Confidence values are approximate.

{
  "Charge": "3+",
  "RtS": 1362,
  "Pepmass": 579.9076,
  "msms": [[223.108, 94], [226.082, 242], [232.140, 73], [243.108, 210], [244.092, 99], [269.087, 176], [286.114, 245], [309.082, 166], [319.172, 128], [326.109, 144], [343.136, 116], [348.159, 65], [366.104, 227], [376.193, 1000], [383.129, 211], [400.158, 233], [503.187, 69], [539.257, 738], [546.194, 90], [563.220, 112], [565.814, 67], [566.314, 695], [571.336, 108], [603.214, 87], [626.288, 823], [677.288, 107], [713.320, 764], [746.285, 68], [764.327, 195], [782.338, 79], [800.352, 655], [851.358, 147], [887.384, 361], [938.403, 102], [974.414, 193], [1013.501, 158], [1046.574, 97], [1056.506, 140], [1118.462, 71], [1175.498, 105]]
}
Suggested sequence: [Carbamyl]-NQGGYGGSSSSSSYGSGR
Conf.: almost certain
Close rivals: none close
Explained intensity: 71%; Observed mass: 1736.701 Da; Residues the ladder does not order: N1-Q2, G7-S8, G17-R18
Peak identities: 232.140 y2; 243.108 internal QGG; 269.087 b2-NH3; 286.114 b2; 319.172 y3; 326.109 b3-NH3; 343.136 b3; 348.159 y7-H2O²⁺; 376.193 y4; 383.129 b4-NH3; 400.158 b4; 539.257 y5; 546.194 b5-NH3; 563.220 b5; 603.214 b6-NH3; 626.288 y6; 713.320 y7; 746.285 b8-H2O; 782.338 y8-H2O; 800.352 y8; 887.384 y9; 974.414 y10; 1118.462 y12; 1175.498 y13

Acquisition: The sample material stems from Homo sapiens. Recorded for this sample: strain: BT-474; material: cultured breast cancer cells; extract: full proteome, hydrophilic strong anion exchange fractionation; fraction: 3. Digested with trypsin. Ions fragmented via HCD.